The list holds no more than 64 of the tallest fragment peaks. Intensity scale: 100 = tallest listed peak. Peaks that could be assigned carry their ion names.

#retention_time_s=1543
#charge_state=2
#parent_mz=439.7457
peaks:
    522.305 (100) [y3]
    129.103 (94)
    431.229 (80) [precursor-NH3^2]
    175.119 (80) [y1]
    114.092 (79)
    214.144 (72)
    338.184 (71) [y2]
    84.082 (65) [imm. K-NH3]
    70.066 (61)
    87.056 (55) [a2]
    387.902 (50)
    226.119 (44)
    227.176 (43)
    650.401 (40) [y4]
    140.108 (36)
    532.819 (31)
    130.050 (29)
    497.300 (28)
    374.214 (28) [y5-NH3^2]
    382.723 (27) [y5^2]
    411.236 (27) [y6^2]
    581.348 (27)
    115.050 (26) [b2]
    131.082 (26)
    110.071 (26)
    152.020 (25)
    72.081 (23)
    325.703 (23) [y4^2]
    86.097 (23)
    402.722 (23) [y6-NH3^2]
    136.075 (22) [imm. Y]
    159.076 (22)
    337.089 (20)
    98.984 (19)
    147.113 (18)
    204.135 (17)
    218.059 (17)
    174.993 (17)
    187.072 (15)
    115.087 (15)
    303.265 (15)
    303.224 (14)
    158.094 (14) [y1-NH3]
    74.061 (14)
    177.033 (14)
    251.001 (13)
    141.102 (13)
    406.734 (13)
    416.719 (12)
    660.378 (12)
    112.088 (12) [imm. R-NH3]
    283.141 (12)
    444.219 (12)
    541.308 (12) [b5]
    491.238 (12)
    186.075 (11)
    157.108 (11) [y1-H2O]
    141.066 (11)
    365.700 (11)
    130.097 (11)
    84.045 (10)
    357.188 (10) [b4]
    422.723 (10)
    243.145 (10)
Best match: GGNKK(prop)YR
Assignment confidence: probable
Next best: none in contention
Formula: C38H63N13O11
Calculated mass: 877.4770 Da
Precursor mass error: -0.2 ppm
Intensity explained: 40%
Cleavages seen: 6 of 6
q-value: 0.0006
Source protein: Small ribosomal subunit protein eS8 (RPS8, P62241)
Position in protein: 50-56
Measured neutral mass: 877.477 Da
Residues the ladder does not order: none

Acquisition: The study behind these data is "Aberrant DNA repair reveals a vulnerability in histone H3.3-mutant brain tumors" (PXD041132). The biological material was derived from Homo sapiens. The sample: strain: U2OS; material: cells (histone gel bands from total extract). The proteins underwent trypsin digestion. Recorded with HCD fragmentation (instrument: Q Exactive HF).